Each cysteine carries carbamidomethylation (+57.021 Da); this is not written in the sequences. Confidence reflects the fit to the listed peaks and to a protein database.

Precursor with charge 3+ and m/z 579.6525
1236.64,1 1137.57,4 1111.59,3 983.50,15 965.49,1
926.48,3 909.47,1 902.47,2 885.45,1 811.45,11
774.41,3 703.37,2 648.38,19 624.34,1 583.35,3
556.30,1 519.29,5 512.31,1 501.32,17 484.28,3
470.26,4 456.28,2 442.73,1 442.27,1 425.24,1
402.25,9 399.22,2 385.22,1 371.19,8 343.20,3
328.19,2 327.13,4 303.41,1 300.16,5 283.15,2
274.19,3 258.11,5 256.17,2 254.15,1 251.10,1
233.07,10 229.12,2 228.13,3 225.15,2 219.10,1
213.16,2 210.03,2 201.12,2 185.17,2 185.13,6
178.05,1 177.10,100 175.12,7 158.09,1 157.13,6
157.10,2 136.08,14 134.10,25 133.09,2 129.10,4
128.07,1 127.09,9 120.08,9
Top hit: not identified
Neutral mass: 1735.936 Da

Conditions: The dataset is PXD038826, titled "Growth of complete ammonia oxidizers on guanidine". The sample was sourced from Candidatus Nitrospira inopinata. Protease: trypsin. Tandem mass spectra were obtained on Q Exactive HF by means of HCD fragmentation.